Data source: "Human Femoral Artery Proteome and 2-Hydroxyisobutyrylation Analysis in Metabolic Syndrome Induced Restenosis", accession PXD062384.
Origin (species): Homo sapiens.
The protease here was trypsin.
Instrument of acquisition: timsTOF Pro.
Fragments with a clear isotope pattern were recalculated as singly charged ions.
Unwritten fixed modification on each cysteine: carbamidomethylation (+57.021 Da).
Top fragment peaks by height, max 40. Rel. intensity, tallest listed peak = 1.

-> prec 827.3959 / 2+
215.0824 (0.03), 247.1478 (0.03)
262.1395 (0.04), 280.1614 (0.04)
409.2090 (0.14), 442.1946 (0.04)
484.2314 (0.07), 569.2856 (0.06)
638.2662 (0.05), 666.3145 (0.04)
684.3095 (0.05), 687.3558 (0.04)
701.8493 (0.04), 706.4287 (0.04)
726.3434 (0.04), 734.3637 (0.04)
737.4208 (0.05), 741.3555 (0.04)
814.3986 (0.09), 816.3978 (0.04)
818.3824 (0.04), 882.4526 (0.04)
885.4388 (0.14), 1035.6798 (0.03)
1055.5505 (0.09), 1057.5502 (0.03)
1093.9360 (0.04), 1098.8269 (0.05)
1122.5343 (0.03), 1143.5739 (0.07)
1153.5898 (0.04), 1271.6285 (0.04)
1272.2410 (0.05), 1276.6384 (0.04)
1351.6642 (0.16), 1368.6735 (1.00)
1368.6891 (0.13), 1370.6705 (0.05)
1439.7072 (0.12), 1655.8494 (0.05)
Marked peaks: y2 +DK at 262.1395, y3 +F at 409.2090, y6 +EYL at 814.3986, y7 +A at 885.4388, y9 +GL at 1055.5505, y11 +ES at 1271.6285, y12 +P at 1368.6735, y13 +A at 1439.7072, b2 +[+26.0157]-MG at 215.0824, b7-18 at 638.2662, precursor-18(2+) at 818.3824
Hits:
1. [+26.0157]-MGAPESGLAEYLFDK [85%]
2. none of these [15%]
Calculated monoisotopic mass: 1652.7756 Da; Precursor mass error: +1.0 ppm; Bond coverage: 8 of 14; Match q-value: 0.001; Source protein: Ferritin heavy chain (FTH1, P02794); Residues: 159-173; Residues the ladder does not order: M1-G2, E5-S6, G7-L8, E10-L12, D14-K15